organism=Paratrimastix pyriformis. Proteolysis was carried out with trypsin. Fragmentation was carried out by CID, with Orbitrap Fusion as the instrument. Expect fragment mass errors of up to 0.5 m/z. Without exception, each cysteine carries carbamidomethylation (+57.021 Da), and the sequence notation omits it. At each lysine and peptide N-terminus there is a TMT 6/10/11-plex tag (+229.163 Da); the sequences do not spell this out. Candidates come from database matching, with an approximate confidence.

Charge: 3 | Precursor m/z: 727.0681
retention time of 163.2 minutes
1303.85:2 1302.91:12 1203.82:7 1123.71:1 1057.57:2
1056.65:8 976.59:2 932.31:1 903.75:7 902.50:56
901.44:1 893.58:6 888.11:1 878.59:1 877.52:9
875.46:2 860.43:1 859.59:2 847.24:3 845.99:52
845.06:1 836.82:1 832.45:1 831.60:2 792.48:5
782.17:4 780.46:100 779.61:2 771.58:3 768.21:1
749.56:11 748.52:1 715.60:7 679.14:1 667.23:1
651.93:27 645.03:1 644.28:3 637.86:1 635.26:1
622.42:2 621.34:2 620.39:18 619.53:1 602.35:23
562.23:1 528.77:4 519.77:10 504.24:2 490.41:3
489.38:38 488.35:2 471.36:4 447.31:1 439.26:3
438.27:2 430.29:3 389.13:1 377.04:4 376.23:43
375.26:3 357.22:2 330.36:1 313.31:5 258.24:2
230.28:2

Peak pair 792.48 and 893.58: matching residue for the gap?
Observed 101.10, residue mass 101.05, matched to threonine (T).

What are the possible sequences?
1) ATGYGLTYFVQEMLK: secure, 99%

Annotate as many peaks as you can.
| m/z | ion |
|---|---|
| 376.23 | y1 |
| 489.38 | y2 |
| 620.39 | y3 |
| 749.56 | y4 |
| 375.26 | y4(2+) |
| 877.52 | y5 |
| 439.26 | y5(2+) |
| 976.59 | y6 |
| 1123.71 | y7 |
| 792.48 | b6 |
| 893.58 | b7 |
| 1056.65 | b8 |
| 528.77 | b8(2+) |
| 1203.82 | b9 |
| 1302.91 | b10 |
| 651.93 | b10(2+) |
| 780.46 | b12(2+) |
| 845.99 | b13(2+) |
| 902.50 | b14(2+) |
| 471.36 | y2-H2O |
| 438.27 | b7-H2O(2+) |
| 519.77 | b8-H2O(2+) |
| 771.58 | b12-H2O(2+) |
| 602.35 | b9(2+) or y3-H2O |
| 377.04 | y1 M+1 |
| 490.41 | y2 M+1 |
| 621.34 | y3 M+1 |
| 878.59 | y5 M+1 |
| 1057.57 | b8 M+1 |
| 1303.85 | b10 M+1 |